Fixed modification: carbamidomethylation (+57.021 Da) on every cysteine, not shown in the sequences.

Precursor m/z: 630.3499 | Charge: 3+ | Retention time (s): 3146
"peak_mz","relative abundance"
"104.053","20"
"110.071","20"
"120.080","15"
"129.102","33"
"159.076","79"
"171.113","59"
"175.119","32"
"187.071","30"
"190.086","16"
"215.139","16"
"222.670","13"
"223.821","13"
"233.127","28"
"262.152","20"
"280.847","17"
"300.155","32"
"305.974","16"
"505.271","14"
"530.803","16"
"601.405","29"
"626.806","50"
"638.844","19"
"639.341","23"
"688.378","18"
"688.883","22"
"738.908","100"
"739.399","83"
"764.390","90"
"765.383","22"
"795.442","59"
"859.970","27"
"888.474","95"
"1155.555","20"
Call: LGELTVTDRTSDSLLLR
Estimated confidence: 99%
Precursor mass error: +0.7 ppm
Backbone bonds with an ion: 9 of 16
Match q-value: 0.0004
Protein match: Tenascin-X (TNXB, P22105)
Protein positions: 1065-1081
Taxon: Homo sapiens
Measured neutral mass: 1888.028 Da
Order not fixed by the main ion series: T7-D8, R9-D12, S13-L16
Peak assignments: 159.076: internal GE-CO; 171.113: b2; 175.119: y1; 187.071: internal GE; 215.139: internal LT; 300.155: b3; 530.803: y9^2+; 601.405: y5; 638.844: y11^2+; 639.341: y11^2+ iso1; 688.378: y12^2+; 688.883: y12^2+ iso1; 738.908: y13^2+; 795.442: y14^2+; 859.970: y15^2+; 888.474: y16^2+

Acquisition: The sample derives from Homo sapiens. The sample: run type: fraction series; material: kidney cortex biopsy, pooled; fraction: gel slice 01. Digestion enzyme: trypsin. The measurements were made on Q Exactive HF.